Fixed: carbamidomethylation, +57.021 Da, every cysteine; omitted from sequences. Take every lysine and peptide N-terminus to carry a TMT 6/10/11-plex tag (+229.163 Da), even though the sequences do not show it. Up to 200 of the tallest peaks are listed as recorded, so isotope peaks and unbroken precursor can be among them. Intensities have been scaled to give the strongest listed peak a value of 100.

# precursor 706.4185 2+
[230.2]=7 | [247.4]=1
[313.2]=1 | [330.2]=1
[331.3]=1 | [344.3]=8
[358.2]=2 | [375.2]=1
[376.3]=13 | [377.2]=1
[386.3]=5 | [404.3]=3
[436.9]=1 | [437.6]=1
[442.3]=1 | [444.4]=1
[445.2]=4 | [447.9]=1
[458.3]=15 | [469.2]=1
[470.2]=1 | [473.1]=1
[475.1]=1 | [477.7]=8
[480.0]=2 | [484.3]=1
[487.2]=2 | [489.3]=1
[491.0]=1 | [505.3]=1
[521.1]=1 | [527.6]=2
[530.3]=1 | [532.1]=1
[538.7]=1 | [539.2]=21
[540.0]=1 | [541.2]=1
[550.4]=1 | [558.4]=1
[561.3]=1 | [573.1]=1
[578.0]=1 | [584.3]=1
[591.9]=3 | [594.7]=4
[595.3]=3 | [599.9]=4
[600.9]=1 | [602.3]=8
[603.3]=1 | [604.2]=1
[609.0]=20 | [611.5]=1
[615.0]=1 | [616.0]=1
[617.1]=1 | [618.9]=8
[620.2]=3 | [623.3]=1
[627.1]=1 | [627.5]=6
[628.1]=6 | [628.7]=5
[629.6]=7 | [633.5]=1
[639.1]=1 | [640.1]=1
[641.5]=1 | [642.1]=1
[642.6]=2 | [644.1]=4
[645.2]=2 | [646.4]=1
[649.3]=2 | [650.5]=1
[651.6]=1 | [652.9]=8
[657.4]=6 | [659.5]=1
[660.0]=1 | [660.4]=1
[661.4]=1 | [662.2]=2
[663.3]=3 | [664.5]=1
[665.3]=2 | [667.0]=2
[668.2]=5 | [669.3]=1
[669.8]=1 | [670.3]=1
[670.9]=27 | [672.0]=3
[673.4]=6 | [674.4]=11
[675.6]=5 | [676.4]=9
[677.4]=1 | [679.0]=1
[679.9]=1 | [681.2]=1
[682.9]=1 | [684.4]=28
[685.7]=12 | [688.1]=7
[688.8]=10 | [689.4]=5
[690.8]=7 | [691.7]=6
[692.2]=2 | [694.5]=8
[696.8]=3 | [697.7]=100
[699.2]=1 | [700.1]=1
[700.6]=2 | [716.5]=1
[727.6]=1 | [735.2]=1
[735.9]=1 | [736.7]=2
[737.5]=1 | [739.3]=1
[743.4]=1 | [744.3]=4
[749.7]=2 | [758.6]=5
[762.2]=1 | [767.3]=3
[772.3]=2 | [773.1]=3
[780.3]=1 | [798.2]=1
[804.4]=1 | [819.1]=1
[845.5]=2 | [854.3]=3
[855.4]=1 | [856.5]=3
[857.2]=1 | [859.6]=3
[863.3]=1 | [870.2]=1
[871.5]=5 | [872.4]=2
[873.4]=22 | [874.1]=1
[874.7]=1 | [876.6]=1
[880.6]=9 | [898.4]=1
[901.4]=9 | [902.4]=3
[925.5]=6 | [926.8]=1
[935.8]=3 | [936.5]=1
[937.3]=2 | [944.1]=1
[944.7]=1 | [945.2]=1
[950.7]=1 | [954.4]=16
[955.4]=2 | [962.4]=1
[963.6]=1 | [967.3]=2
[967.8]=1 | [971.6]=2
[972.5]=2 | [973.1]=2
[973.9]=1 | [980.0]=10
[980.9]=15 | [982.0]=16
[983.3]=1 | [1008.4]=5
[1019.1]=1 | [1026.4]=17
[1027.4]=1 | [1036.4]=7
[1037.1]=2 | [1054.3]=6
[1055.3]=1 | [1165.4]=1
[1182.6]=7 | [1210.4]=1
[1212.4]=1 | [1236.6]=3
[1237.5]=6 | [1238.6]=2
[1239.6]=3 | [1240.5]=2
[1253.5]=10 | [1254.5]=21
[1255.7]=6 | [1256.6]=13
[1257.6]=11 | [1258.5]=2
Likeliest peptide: RTASVEYK - very high, 99%
Molecular formula: C57[13C]8H108N14[15N]2O18; Calculated monoisotopic mass: 1410.8237 Da; Precursor error: -0.9 ppm; Matched intensity: 26%; Backbone bonds with an ion: 7 of 7; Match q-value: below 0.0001
Peak identities:
  376.3 y1
  377.2 y1+i
  386.3 b1
  487.2 b2
  539.2 y2
  668.2 y3
  669.3 y3+i
  697.7 precursor-H2O^2
  744.3 b5
  767.3 y4
  854.3 y5
  856.5 b6-NH3
  873.4 b6
  925.5 y6
  1026.4 y7
  1027.4 y7+i
  1036.4 b7

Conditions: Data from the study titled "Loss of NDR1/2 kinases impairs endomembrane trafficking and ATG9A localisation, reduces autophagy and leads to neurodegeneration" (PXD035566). Organism of origin: Mus musculus. Conditions of this sample: strain: C57BL/6J background; material: hippocampus; time: postnatal day 20; extract: total proteome (phospho-enrichment flow-through), high-pH reversed-phase fraction; tmt mix: 5 control and 5 Ndr1/2 double knockout hippocampi; fraction: high-pH fraction 4. Digestion: trypsin. These are CID spectra acquired on Orbitrap Eclipse. Fragment masses are of low resolution, good to about 0.5 m/z.